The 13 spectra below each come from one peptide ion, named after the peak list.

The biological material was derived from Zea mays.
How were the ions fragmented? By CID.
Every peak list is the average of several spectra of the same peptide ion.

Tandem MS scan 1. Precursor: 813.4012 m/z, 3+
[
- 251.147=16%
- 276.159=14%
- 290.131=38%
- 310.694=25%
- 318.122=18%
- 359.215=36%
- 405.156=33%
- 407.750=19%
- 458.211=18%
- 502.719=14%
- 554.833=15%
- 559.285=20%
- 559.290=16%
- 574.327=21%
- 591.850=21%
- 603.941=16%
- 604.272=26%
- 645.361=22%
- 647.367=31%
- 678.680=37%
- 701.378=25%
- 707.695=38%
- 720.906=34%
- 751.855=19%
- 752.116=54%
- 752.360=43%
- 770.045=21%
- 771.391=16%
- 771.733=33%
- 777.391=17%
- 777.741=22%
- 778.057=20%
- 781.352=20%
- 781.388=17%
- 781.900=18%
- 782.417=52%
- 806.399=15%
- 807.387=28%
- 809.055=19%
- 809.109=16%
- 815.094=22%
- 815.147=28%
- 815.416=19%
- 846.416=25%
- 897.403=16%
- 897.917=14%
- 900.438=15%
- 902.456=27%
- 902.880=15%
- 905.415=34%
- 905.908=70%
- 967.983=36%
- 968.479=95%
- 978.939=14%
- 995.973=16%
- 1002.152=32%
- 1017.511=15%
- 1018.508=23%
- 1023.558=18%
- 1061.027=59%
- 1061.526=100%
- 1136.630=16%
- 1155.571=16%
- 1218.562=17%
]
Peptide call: MWSVMLEC(cam)HQIQLHAISQAR
Probability: 99%
Runners-up: n/a
Identified fragments:
  1061.526 y18^2+i
  1061.027 y18^2
  782.417 y7
  707.695 y18^3
  290.131 a2
  678.680 y17^3
  967.983 y16^2
  405.156 b3
  807.387 precursor-18^3
  902.456 y15^2
  701.378 y12^2
  645.361 y6
  574.327 y5
  1023.558 y9
  318.122 b2
  781.900 y13^2+i
  781.388 y13^2
  1136.630 y10
  897.403 b14^2
  1017.511 y17^2
  897.917 b14^2+i

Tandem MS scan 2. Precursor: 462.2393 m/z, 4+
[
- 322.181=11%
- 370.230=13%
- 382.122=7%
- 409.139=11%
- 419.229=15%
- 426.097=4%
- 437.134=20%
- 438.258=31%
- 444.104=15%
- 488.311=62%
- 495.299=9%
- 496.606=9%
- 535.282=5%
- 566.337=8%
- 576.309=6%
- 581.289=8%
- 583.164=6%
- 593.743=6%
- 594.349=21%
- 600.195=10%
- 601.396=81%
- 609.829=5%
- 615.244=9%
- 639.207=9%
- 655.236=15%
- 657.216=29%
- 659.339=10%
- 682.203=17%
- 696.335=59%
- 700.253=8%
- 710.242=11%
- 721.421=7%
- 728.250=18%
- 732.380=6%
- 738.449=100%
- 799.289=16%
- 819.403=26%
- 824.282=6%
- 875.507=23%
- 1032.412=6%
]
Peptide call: NEDHYGAAIHHLSLLR
Probability: 90%
Runners-up: n/a
Identified fragments:
  738.449 y6
  601.396 y5
  488.311 y4
  438.258 y7^2
  875.507 y7
  594.349 y11^2
  322.181 int. AIH
  496.606 y13^3
  721.421 y6-17

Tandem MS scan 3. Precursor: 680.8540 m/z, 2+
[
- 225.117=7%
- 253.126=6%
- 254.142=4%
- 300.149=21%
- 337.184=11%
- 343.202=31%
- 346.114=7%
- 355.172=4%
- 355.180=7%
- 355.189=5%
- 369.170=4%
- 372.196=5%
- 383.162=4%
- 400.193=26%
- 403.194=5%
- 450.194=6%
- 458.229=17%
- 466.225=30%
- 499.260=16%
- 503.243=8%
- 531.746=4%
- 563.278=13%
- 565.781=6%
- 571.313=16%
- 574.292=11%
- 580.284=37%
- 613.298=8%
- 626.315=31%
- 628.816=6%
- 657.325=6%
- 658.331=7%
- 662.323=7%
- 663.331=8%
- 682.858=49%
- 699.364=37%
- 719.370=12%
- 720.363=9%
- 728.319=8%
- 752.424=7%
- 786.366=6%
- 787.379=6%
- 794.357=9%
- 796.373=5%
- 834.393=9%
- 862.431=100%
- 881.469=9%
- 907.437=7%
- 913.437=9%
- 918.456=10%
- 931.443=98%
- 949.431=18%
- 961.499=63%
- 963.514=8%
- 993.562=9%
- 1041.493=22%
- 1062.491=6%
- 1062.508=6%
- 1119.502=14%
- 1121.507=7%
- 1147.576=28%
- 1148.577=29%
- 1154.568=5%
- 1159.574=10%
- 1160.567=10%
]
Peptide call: NVWVYQIDPAR
Probability: 99%
Runners-up: n/a
Identified fragments:
  862.431 y7
  961.499 y8
  699.364 y6
  343.202 y3
  1148.577 y9+i
  1147.576 y9
  400.193 b3
  458.229 y4
  499.260 b4
  571.313 y5
  574.292 y9^2
  662.323 b5
  565.781 y9-17^2
  372.196 a3
  383.162 b3-17

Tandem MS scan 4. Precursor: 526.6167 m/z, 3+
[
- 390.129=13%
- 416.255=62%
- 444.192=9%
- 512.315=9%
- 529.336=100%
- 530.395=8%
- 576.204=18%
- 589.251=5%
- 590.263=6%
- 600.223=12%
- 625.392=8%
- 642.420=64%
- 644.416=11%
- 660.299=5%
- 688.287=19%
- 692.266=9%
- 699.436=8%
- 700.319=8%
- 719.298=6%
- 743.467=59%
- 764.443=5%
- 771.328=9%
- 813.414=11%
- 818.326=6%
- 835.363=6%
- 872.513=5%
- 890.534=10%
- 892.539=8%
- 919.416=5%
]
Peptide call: LNMEEAFTLLLQR
Probability: 90%
Runners-up: n/a
Identified fragments:
  529.336 y4
  642.420 y5
  416.255 y3
  743.467 y6
  688.287 b6
  390.129 int. MEE
  600.223 b5-17
  890.534 y7
  512.315 y4-17
  625.392 y5-17
  835.363 b7
  818.326 b7-17
  872.513 y7-18
  660.299 a6

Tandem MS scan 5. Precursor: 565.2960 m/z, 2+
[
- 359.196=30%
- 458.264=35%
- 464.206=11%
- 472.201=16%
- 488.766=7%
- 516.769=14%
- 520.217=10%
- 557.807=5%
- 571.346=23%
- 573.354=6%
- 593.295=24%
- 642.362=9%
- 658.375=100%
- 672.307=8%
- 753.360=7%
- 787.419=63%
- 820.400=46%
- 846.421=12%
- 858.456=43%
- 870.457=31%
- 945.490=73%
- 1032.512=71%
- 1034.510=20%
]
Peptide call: PSSAESLVPSR
Probability: 99%
Runners-up: n/a
Identified fragments:
  658.375 y6
  945.490 y9
  1032.512 y10
  787.419 y7
  858.456 y8
  458.264 y4
  359.196 y3
  571.346 y5
  472.201 b5
  516.769 y10^2
  672.307 b7
  753.360 b8-18

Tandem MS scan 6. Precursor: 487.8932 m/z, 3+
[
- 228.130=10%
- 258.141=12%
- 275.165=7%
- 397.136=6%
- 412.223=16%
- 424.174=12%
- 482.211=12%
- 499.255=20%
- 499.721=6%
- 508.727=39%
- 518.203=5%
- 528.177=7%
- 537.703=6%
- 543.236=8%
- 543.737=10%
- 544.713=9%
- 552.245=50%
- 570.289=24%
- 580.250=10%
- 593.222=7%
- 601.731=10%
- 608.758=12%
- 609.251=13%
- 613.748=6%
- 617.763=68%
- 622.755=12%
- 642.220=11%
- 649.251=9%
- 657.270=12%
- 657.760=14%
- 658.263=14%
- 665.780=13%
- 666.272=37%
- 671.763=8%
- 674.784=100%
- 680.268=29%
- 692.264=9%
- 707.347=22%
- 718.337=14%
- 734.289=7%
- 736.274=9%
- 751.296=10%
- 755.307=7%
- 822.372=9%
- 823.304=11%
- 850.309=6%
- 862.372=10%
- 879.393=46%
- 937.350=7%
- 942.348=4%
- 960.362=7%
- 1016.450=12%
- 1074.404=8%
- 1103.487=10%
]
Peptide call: LNMSHGDHASHQK
Probability: 99%
Runners-up: n/a
Identified fragments:
  674.784 y12^2
  617.763 y11^2
  552.245 y10^2
  879.393 y8
  508.727 y9^2
  666.272 y12-17^2
  570.289 y5
  707.347 y6
  499.255 y4
  412.223 y3
  609.251 y11-17^2
  665.780 y12-18^2
  1016.450 y9
  608.758 y11-18^2
  258.141 y2-17
  543.737 y10-17^2
  228.130 b2
  862.372 y8-17
  1103.487 y10
  822.372 y7
  543.236 y10-18^2
  755.307 b7
  275.165 y2
  499.721 y9-18^2
  397.136 int. SHGD

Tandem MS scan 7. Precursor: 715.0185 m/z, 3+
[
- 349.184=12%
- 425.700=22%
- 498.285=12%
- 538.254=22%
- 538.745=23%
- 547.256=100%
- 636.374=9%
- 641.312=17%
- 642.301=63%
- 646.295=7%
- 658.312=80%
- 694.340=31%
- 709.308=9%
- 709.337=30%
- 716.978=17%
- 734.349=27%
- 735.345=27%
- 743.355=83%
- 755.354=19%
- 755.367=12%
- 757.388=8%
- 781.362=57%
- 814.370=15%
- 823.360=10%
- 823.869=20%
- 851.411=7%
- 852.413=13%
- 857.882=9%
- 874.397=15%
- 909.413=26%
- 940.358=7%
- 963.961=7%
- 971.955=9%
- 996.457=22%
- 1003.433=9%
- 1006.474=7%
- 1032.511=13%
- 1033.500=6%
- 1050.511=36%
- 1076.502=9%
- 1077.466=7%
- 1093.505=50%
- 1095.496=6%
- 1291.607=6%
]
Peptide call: LSPISC(cam)PPPTPSQSSSEMLK
Probability: 99%
Runners-up: n/a
Identified fragments:
  547.256 y10^2
  743.355 y14^2
  658.312 b6
  781.362 y7
  1093.505 y10
  1050.511 b10
  694.340 y6
  709.337 precursor-17^3
  734.349 y14-18^2
  909.413 y8
  538.745 y10-17^2
  996.457 y9
  538.254 y10-18^2
  823.869 y15^2+i
  814.370 y15-18^2
  852.413 b8
  1032.511 b10-18
  755.367 b7
  498.285 b5
  823.360 y15^2
  857.882 y16-18^2
  971.955 y18^2
  646.295 y12^2
  1006.474 y19-18^2
  1033.500 b10-18+i
  1291.607 y12

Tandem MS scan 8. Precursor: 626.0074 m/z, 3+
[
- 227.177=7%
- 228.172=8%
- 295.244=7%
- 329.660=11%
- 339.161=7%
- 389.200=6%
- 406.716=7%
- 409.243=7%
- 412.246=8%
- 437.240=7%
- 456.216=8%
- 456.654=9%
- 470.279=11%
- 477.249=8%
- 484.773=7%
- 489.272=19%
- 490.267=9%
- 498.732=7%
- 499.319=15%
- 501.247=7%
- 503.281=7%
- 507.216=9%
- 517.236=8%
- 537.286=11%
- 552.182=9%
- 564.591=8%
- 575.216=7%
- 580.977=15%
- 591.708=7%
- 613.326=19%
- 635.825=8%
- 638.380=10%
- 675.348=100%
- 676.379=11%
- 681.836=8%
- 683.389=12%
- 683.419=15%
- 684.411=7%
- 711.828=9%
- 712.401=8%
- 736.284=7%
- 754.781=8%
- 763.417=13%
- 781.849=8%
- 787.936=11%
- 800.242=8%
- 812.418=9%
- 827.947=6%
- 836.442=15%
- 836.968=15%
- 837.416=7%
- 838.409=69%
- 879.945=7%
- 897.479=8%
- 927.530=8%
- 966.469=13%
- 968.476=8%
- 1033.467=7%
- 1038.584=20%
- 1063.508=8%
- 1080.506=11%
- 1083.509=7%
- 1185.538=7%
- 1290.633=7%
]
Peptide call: LITGIQGLNQYWSNIR
Probability: 90%
Runners-up: n/a
Identified fragments:
  675.348 y5
  838.409 y6
  1038.584 b10
  489.272 y4
  966.469 y7
  329.660 y5-17^2
  1080.506 y8
  490.267 y4+i
  412.246 int. IQGL
  227.177 b2
  501.247 int. WSNI

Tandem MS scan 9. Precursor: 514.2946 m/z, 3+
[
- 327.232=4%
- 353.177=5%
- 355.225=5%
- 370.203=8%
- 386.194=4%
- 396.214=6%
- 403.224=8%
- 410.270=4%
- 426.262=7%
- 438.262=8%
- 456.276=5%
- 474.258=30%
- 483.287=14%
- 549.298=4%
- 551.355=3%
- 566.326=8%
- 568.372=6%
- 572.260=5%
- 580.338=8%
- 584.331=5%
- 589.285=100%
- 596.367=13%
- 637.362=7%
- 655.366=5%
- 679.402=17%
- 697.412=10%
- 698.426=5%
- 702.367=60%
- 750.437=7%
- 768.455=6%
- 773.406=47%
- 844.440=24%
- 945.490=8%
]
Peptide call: LQLAGLTAAIDAVER
Probability: 99%
Runners-up: n/a
Identified fragments:
  589.285 y5
  702.367 y6
  773.406 y7
  474.258 y4
  844.440 y8
  679.402 b7-18
  483.287 b5
  596.367 b6
  697.412 b7
  403.224 y3
  370.203 int. QLAG
  945.490 y9
  750.437 b8-18
  426.262 b4
  768.455 b8
  396.214 y12^3
  568.372 a6
  355.225 b3
  572.260 y5-17
  698.426 b7+i
  549.298 y11-18^2
  327.232 a3
  386.194 y3-17

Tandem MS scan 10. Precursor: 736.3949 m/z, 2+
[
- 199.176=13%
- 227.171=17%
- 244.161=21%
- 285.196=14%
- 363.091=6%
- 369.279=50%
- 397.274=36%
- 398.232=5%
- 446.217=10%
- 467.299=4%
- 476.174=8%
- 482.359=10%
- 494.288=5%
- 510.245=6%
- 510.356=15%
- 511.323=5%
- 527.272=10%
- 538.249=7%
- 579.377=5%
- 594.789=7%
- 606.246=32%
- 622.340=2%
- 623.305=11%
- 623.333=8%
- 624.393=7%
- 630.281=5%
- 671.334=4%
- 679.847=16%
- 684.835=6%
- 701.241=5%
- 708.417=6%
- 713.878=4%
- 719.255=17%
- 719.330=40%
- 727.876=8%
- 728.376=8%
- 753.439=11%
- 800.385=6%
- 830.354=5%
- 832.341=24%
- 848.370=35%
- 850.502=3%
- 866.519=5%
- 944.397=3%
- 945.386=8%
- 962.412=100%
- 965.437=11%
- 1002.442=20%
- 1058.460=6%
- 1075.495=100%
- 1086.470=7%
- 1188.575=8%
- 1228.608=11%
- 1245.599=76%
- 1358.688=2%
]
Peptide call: LIGILNELC(cam)SDPK
Probability: 99%
Runners-up: n/a
Identified fragments:
  962.412 y8
  1075.495 y9
  1245.599 y11
  369.279 a4
  719.330 y6
  397.274 b4
  848.370 y7
  606.246 y5
  244.161 y2
  227.171 b2
  679.847 y12^2
  510.356 b5
  199.176 a2
  753.439 b7
  1228.608 b11
  623.305 y11^2
  446.217 y4
  482.359 a5
  945.386 y8-17
  728.376 precursor-17^2+i
  1188.575 y10
  727.876 precursor-17^2
  476.174 int. LC(cam)SD
  624.393 b6
  538.249 y9^2
  594.789 y10^2
  363.091 int. C(cam)SD
  1058.460 y9-17
  830.354 y7-18
  866.519 b8
  398.232 int. GILN
  671.334 y12-17^2
  944.397 y8-18
  1358.688 y12

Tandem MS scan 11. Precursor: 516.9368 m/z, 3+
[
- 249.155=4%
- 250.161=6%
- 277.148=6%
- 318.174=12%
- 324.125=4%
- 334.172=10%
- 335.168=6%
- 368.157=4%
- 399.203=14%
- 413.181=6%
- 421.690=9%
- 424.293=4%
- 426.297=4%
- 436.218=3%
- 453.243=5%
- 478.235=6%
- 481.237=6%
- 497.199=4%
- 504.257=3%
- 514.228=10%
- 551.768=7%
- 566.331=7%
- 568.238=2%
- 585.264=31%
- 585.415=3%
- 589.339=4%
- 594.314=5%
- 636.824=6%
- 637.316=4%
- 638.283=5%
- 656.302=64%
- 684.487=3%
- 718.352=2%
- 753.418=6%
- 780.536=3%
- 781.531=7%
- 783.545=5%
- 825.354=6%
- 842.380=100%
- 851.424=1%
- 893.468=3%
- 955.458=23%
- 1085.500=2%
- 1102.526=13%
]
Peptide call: LYGIFIWAADHSR
Probability: 99%
Runners-up: n/a
Identified fragments:
  842.380 y7
  656.302 y6
  585.264 y5
  955.458 y8
  399.203 y3
  1102.526 y9
  318.174 int. GIF
  334.172 b3
  514.228 y4
  421.690 y7^2
  551.768 y9^2
  566.331 a5
  825.354 y7-17
  636.824 y11^2
  277.148 b2
  481.237 int. YGIF
  478.235 y8^2
  413.181 y7-17^2
  594.314 b5
  638.283 y6-18
  637.316 y11^2+i
  249.155 a2
  324.125 int. ADH
  497.199 y4-17
  893.468 b7
  1085.500 y9-17
  568.238 y5-17
  718.352 y12^2

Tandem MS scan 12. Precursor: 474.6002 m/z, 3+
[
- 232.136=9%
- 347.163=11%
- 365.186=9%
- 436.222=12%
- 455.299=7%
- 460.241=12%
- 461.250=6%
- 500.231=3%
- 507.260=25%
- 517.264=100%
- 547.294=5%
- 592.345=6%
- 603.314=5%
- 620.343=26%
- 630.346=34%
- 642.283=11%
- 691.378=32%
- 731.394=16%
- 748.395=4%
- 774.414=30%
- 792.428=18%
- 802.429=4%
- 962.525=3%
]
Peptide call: NLHAALATLGLDGR
Probability: 99%
Runners-up: n/a
Identified fragments:
  517.264 y5
  630.346 y6
  691.378 b7
  774.414 b8-18
  620.343 b6
  507.260 b5
  792.428 b8
  731.394 y7
  460.241 y4
  436.222 b4
  347.163 y3
  365.186 b3
  232.136 y2
  592.345 a6
  461.250 y4+i
  603.314 b6-17
  802.429 y8
  962.525 b10

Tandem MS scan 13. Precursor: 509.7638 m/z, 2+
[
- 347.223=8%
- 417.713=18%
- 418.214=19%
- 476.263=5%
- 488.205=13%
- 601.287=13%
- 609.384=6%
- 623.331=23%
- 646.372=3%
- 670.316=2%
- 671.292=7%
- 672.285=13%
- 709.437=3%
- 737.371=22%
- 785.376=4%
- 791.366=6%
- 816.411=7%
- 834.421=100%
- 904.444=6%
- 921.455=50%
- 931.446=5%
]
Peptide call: PSPNFELSK
Probability: 99%
Runners-up: n/a
Identified fragments:
  834.421 y7
  921.455 y8
  623.331 y5
  737.371 y6
  418.214 y7^2+i
  417.713 y7^2
  601.287 int. PNFEL
  488.205 int. PNFE
  672.285 b6
  347.223 y3
  816.411 y7-18
  476.263 y4
  785.376 b7